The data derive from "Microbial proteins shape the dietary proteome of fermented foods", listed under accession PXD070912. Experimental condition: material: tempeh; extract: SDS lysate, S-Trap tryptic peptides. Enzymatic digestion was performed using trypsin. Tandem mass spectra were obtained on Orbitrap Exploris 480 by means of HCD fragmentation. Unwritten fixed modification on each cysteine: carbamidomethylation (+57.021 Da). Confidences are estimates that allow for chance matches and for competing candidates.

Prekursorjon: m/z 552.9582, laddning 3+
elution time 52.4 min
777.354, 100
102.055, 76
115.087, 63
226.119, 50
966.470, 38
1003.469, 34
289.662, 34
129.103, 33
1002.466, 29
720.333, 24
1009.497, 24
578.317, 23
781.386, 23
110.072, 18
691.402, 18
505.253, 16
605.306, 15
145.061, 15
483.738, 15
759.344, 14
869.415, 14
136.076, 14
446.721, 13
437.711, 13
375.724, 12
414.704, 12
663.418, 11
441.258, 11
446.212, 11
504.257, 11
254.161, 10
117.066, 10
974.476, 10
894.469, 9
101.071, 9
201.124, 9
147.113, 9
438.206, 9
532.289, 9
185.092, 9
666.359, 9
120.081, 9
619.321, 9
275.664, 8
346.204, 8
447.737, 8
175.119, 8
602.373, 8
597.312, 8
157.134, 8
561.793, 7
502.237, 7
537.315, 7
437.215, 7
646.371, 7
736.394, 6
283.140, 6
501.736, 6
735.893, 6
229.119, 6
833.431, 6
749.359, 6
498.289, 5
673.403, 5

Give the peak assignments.
immonium H: 110.07
immonium Y: 136.08
y1: 175.12
y2-18: 254.16
b5^2: 289.66
b6^2: 346.20
b4: 441.26
y8^2: 483.74
y4: 532.29
b5: 578.32
y5: 619.32
b6: 691.40
y7: 869.42
y8: 966.47

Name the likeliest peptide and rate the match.
RNGLHLPSYSPYPR, probability 99%

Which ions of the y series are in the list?
y1, y4, y5, y7 and y8.

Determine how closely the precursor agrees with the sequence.
Calc. m/z 552.9584, error -0.3 ppm.

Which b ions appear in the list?
b4, b5 and b6.